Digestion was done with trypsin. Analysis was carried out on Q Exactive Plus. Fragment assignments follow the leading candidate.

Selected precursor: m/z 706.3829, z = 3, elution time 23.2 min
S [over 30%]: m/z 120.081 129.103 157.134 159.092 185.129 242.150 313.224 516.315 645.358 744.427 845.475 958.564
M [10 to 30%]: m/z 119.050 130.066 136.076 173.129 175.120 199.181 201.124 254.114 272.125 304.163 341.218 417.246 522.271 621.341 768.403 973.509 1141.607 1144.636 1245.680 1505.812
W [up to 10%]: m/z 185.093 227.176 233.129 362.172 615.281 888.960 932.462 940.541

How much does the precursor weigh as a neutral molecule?
Multiplying (m/z − 1.00728) by 3 gives a neutral mass of 2116.127 Da.

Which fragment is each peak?
y1 = 175.12, y2 = 304.16, y3 = 417.25, y4 = 516.32, y5 = 645.36, y6 = 744.43, y7 = 845.48, y8 = 958.56, y9 = 1144.64, y10 = 1245.68, y12 = 1505.81, y15(2+) = 888.96, b2 = 185.13, b3 = 242.15, b4 = 341.22, b10 = 973.51, y8-18 = 940.54, a2 = 157.13, a4 = 313.22, internal TV-28 = 173.13, internal PS = 185.09, internal TV = 201.12, internal PSS-18 = 254.11, internal PSS = 272.13, internal PYT = 362.17, Imm-Y = 136.08, Imm-W = 159.09

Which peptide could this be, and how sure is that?
ALGVPSSPYTWLTVEVLER
Reliability: 0.99
Next best: none